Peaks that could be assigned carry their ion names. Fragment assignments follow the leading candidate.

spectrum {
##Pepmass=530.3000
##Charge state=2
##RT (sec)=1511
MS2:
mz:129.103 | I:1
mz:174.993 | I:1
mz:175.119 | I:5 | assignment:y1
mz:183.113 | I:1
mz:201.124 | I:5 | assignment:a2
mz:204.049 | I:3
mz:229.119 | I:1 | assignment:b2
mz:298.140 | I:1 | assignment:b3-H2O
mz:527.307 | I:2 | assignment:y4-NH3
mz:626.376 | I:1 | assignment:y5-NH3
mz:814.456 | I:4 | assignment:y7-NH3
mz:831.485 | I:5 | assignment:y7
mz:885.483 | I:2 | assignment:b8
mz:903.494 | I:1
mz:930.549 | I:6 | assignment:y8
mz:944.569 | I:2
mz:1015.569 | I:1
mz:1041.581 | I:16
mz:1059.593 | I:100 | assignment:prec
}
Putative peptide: EVSTVNVRR
Confidence in the match: 90%
Mods: none; Molecular formula: C43H78N16O15; Mass error: +2.1 ppm; Matched intensity: 84%; Cleavages seen: 3 of 8; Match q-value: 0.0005; Organism: Homo sapiens; Measured neutral mass: 1058.585 Da

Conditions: The material is from Homo sapiens. The sample: extract: MHC class I immunoprecipitated peptides. Keep in mind that nobody digested this sample with a protease before measuring it. The instrument was orbitrap.